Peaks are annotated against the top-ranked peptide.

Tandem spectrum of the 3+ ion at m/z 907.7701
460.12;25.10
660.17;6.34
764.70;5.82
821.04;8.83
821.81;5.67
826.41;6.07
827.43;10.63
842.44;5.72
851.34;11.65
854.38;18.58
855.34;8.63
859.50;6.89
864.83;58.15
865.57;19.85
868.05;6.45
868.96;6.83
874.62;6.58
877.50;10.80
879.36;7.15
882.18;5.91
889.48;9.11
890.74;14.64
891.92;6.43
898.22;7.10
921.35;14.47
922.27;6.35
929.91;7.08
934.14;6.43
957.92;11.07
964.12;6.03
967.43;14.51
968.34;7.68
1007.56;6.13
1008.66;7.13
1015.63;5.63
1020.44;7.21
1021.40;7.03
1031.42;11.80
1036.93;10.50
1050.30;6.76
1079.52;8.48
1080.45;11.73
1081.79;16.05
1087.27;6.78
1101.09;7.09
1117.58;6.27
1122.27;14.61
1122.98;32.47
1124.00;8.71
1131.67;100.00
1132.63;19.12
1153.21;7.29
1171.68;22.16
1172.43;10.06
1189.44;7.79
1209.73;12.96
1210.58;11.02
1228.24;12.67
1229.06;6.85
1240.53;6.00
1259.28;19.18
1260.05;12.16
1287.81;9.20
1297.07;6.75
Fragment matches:
460.12  y4
660.17  y6
851.34  b15++
921.35  y9 or y17++
957.92  b18++
1020.44  y10
1031.42  b19++
1081.79  b20++
1122.98  b21-H2O++ or b21-NH3++
1131.67  b21++
1287.81  b24++
First choice: TGPEIREPEEFGETEVGGFTVPDTK
How sure: fairly confident
PTMs: none | Mass error: +2.5 ppm | Matched intensity: 31% | Bonds covered: 6 of 24 | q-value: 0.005 | Measured neutral mass: 2720.288 Da | Residues the ladder does not order: T1-E15, V16-G18, P22-T24

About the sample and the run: Proteins were cut into peptides with trypsin. Dissociation method: CID. Fragment masses are of low resolution, good to about 0.5 m/z.